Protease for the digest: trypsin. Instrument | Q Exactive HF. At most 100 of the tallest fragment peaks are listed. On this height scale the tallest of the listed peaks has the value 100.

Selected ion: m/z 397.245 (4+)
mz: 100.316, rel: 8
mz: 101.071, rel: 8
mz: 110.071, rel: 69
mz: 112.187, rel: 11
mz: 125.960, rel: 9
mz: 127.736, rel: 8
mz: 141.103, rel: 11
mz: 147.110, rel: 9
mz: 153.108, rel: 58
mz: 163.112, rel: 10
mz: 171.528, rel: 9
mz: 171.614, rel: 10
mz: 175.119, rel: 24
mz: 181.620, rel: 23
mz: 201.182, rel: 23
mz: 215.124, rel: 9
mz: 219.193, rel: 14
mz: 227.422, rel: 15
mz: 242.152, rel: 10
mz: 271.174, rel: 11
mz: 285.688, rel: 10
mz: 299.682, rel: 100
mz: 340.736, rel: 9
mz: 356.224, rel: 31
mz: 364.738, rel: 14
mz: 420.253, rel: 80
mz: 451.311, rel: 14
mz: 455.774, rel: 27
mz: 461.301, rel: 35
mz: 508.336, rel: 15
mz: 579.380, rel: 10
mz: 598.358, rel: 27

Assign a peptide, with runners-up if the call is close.
[iTRAQ8plex]-GVHIQAPAGK[iTRAQ8plex] - confident, 99%

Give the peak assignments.
299.682 b3++ | 420.253 b5++ | 110.071 H immonium | 461.301 b2+ | 356.224 b4++ | 455.774 b6++ | 598.358 b3+ | 508.336 y2+ | 451.311 y1+ | 101.071 Q immonium

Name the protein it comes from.
Gamma-sarcoglycan (A0A8C2NSC9), residues 282 to 291; number of other genes with the same peptide: 3.